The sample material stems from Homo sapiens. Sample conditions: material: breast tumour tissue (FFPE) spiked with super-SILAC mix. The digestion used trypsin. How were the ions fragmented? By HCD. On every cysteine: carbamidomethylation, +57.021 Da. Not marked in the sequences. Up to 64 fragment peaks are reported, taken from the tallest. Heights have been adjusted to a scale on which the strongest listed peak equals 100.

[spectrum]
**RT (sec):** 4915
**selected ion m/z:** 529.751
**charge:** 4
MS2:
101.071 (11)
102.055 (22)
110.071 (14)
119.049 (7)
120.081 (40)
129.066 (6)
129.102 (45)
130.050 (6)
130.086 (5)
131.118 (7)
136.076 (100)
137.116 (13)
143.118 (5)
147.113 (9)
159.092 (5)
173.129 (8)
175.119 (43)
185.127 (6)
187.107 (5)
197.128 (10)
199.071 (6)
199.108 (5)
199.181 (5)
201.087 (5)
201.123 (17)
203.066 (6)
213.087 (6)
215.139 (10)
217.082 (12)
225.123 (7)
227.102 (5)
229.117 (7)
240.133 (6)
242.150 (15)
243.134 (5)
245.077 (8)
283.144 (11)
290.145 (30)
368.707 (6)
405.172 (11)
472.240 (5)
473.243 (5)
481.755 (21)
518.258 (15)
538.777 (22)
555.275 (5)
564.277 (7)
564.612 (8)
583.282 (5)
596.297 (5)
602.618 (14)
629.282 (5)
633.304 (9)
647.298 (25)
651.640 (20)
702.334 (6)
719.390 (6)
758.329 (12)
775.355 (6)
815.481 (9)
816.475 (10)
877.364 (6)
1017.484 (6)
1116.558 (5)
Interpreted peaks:
m/z 175.119: y1 +R
m/z 368.707: y5++
m/z 481.755: y7++ +PE
m/z 538.777: y8++ +N
m/z 596.297: y9++ +N(deam)
m/z 564.277: y13+++
m/z 602.618: y14+++ +D
m/z 651.640: y15+++ +F
m/z 473.243: y7-NH3++
m/z 283.144: a2
m/z 102.055: imm(E)
m/z 120.081: imm(F)
m/z 136.076: imm(Y)
m/z 564.612: y13+++ iso1
Rank 1: YFDRVDEN(deam)NPEYLRER
P(correct): 0.95
Modified residues: deamidation on N8 | Chemical formula: C92H134N26O32 | Bonds covered: 8 of 15 | Source protein: Alpha-adducin (ADD1, P35611) | Protein's organism: Homo sapiens | Measured neutral mass: 2114.975 Da